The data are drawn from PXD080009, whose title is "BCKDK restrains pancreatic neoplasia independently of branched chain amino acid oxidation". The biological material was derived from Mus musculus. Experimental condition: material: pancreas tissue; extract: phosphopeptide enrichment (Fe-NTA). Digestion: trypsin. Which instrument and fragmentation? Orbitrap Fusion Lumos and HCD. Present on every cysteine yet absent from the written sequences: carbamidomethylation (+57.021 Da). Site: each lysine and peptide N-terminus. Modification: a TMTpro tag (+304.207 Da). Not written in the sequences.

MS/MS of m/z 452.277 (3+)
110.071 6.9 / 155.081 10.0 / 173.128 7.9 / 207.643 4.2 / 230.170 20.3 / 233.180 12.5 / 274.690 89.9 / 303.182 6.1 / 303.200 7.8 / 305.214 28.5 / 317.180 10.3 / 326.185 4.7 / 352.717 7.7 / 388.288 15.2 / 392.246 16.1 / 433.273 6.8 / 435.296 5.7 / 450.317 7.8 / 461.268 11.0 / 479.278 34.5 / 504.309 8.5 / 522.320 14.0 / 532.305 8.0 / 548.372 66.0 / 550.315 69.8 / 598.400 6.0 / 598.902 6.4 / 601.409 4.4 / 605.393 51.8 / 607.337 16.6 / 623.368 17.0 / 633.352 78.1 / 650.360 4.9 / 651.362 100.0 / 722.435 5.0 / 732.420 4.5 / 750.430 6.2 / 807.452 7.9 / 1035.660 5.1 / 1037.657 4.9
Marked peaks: 548.37 is y2, 274.69 is y2++, 605.39 is y3, 303.20 is y3++, 392.25 is b1, 479.28 is b2, 550.32 is b3, 651.36 is b4, 750.43 is b5, 807.45 is b6, 461.27 is b2-H2O, 532.31 is b3-H2O, 633.35 is b4-H2O, 732.42 is b5-H2O, 522.32 is a3, 623.37 is a4, 722.44 is a5, 155.08 is internal GP, 305.21 is tag ion
Putative peptide: SSATVGPK
Reliability: confident, 99%
Modified residues: only the fixed ones
Elemental formula: C47[13C]14H105N11[15N]4O18
Calculated monoisotopic mass: 1353.8113 Da
Matched intensity: 78%
Bonds covered: 6 of 7
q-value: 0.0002
Protein's organism: Mus musculus
Neutral mass: 1353.809 Da